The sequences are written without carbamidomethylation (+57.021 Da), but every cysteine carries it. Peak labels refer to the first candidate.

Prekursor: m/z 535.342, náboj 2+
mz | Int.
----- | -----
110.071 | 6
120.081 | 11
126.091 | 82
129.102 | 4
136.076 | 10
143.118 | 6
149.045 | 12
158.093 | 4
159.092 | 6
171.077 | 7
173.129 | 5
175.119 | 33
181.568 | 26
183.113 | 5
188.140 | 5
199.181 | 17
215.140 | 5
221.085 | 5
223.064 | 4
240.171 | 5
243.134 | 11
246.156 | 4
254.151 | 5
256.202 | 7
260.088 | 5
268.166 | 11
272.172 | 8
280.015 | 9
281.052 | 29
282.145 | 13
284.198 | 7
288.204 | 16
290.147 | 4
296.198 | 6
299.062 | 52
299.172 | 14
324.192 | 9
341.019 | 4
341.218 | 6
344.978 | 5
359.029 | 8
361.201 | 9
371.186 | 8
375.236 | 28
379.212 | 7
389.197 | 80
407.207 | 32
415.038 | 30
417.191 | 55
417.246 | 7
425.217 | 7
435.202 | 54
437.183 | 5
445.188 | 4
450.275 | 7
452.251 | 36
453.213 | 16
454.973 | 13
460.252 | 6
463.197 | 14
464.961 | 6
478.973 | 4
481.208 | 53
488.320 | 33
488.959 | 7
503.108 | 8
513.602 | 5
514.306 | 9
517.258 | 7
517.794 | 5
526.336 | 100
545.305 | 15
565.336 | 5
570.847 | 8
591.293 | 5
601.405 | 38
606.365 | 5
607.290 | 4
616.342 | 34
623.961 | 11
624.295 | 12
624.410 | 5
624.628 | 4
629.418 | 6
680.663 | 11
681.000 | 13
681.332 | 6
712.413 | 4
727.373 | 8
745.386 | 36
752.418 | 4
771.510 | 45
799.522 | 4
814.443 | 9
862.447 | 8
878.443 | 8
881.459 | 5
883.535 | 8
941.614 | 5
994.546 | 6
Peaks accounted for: 526.336 [precursor-H2O 2+] | 126.091 [Imm-K(ac)-NH3] | 771.510 [y6] | 601.405 [y5] | 452.251 [b3-NH3] | 488.320 [y4] | 175.119 [y1] | 375.236 [y3] | 288.204 [y2] | 299.172 [b2] | 282.145 [b2-NH3] | 143.118 [Imm-K(ac)] | 565.336 [b4-NH3] | 941.614 [y7] | 158.093 [y1-NH3]
Proposed peptides:
- QK[+42.0106]K[+42.0106]ILSIR (good, 90%)
Modified residues: acetylation on K2 and acetylation on K3; Monoisotopic mass: 1068.6655 Da; Intensity explained: 31%; Bonds covered: 7 of 7; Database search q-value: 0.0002; Precursor neutral mass: 1068.669 Da; Stretches of unproven order: none

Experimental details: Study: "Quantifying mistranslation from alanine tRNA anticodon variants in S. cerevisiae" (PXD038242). The biological source of the sample is Saccharomyces cerevisiae. The sample: material: cells; medium: medium lacking leucine and uracil. Peptides were generated by digestion with trypsin. Acquisition details: instrument Orbitrap Eclipse, fragmentation HCD.